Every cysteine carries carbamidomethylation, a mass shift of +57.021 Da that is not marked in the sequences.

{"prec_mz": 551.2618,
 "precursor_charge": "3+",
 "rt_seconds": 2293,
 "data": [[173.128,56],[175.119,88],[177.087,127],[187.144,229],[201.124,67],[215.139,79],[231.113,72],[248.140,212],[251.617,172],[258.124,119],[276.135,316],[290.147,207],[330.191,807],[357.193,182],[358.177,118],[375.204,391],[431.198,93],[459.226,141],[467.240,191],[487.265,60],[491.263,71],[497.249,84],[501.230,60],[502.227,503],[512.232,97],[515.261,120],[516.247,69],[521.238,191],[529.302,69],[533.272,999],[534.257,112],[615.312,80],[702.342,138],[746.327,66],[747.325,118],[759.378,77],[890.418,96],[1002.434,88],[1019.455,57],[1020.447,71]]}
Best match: QAAHPTTGDASLPDDR
Confidence: 90%
Mods: none
Chemical formula: C67H106N22O27
Explained intensity: 20%
Cleavages seen: 5 of 15
From protein: Uncharacterized protein Rv0953c (Rv0953c, P9WKN5)
Location: 44-59
Observed mass: 1650.764 Da
Order not fixed by the main ion series: Q1-A10, P13-D14
Peak annotations: 175.119 (y1), 290.147 (y2), 502.227 (y4), 251.617 (y4^2), 615.312 (y5), 702.342 (y6), 431.198 (b9-H2O^2), 1019.455 (b11-H2O), 1020.447 (b11-NH3)

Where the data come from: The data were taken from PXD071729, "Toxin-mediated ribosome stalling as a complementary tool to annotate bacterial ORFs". Taxonomy: Mycobacterium tuberculosis H37Rv. Digestion protease: trypsin. Spectrometer: Orbitrap Eclipse.